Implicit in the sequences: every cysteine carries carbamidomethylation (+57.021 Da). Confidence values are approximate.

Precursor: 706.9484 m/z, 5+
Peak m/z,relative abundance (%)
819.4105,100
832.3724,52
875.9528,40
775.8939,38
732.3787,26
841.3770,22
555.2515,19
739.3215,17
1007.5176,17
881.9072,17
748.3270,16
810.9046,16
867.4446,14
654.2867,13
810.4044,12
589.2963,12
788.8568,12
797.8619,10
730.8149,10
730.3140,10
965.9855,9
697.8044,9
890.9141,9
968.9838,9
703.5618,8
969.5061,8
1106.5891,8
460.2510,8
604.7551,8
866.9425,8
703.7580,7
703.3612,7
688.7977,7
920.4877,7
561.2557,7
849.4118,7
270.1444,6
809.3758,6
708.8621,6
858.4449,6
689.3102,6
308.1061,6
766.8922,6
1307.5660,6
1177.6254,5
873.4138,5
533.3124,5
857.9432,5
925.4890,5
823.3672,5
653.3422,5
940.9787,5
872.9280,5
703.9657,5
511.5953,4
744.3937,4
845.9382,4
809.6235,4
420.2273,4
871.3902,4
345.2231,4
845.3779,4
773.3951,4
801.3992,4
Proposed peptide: FCKYEHDDIVSTVSVLSSGTQAVSGSKDICIK (prob. 99%)
Formula: C151H244N40O53S2
Calculated monoisotopic mass: 3529.7069 Da
Precursor error: -0.4 ppm
Protein match: Methylosome protein WDR77 (WDR77, Q9BQA1)
Protein positions: 119-150
Protein's organism: Homo sapiens
Measured neutral mass: 3529.706 Da
Annotation: 308.11: b2; 420.23: y3; 533.31: y4; 561.26: b14^3+; 604.76: b9^2+; 653.34: y12^2+; 654.29: b10^2+; 688.80: b11-H2O^2+; 697.80: b11^2+; 732.38: y14^2+; 739.32: b12-H2O^2+; 748.33: b12^2+; 766.89: y15-H2O^2+; 775.89: y15^2+; 788.86: b13-H2O^2+; 797.86: b13^2+; 810.40: y16-H2O^2+; 810.90: y16-NH3^2+; 819.41: y16^2+; 832.37: b14-H2O^2+; 841.38: b14^2+; 866.94: y17-H2O^2+; 867.44: y17-NH3^2+; 875.95: y17^2+; 881.91: b15-H2O^2+; 890.91: b15^2+; 920.49: y8; 925.49: y18^2+; 1007.52: y9; 1106.59: y10; 1177.63: y11; 1307.57: b10

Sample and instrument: organism=Homo sapiens. Experimental condition: strain: HEK293T; material: cells; genotype: FLAG-KAP1 overexpression. The enzyme used for digestion was trypsin. Instrument: Q Exactive; fragmentation: HCD.